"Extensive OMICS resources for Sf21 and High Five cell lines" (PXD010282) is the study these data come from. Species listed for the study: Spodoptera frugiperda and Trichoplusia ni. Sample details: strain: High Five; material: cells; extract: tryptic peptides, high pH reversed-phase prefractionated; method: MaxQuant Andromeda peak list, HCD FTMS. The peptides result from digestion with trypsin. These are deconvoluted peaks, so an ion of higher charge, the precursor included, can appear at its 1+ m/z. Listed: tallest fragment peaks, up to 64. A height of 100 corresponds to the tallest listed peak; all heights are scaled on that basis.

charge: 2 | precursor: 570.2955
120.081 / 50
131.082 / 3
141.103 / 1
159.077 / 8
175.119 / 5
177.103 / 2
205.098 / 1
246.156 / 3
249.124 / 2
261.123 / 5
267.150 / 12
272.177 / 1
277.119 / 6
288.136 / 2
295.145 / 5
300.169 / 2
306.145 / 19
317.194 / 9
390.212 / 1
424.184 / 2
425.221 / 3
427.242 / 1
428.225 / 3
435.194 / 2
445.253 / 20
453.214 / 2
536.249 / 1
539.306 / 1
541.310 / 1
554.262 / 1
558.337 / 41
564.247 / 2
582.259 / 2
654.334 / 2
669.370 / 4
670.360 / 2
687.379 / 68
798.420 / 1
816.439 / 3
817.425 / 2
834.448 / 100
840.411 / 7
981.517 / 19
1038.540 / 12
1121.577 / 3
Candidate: TGFFELQAAR (firm)
Modifications: none
Elemental formula: C52H78N14O15
Theoretical neutral mass: 1138.5771 Da
Mass error: -0.6 ppm
Share of listed intensity explained: 94%
Cleavages seen: 9 of 9
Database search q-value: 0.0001
Residues the ladder does not order: none
Ions assigned: 120.081 = imm. F, 131.082 = a2, 159.077 = b2, 175.119 = y1, 177.103 = internal GF-CO, 205.098 = internal GF, 246.156 = y2, 249.124 = internal FE-CO, 267.150 = internal FF-CO, 277.119 = internal FE, 288.136 = b3-H2O, 295.145 = internal FF, 300.169 = y3-NH3, 306.145 = b3, 317.194 = y3, 425.221 = a4, 427.242 = y4-H2O, 428.225 = y4-NH3, 445.253 = y4, 453.214 = b4, 541.310 = y5-NH3, 554.262 = a5, 558.337 = y5, 564.247 = b5-H2O, 582.259 = b5, 669.370 = y6-H2O, 670.360 = y6-NH3, 687.379 = y6, 816.439 = y7-H2O, 817.425 = y7-NH3, 834.448 = y7, 981.517 = y8, 1038.540 = y9